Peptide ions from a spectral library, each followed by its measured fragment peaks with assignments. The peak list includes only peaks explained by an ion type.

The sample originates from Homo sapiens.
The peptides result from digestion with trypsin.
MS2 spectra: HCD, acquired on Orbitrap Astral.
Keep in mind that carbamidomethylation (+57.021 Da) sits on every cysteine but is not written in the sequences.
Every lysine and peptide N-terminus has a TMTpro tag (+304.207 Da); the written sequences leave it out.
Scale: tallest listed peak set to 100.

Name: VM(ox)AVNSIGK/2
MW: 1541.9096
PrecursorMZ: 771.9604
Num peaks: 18
305.213 45 cleaved tag
376.286 77 a1
404.280 45 b1
451.318 16 y1
487.321 20 b2-64
508.341 37 y2
551.316 30 b2
558.356 23 b3-64
594.365 14 a3
621.423 13 y3
657.428 11 b4-64
708.459 16 y4
721.421 13 b4
739.959 100 precursor-64^2
822.501 36 y5
835.466 21 b5
921.561 31 y6
1075.645 36 y8-64
Conf.: high, 99%

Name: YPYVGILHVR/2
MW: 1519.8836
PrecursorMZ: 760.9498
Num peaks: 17
110.071 46 imm. H
175.118 45 y1
305.214 20 cleaved tag
394.218 21 y3-17
411.247 18 y3
440.281 48 a1
468.278 40 b1
507.306 16 y4-17
530.299 21 internal-PYVGI
624.356 9 b8^2
694.434 32 y6
752.435 9 precursor-17^2
793.505 10 y7
884.478 10 b5
997.578 14 b6
1036.588 14 y9-17
1053.621 100 y9
Conf.: high, 99%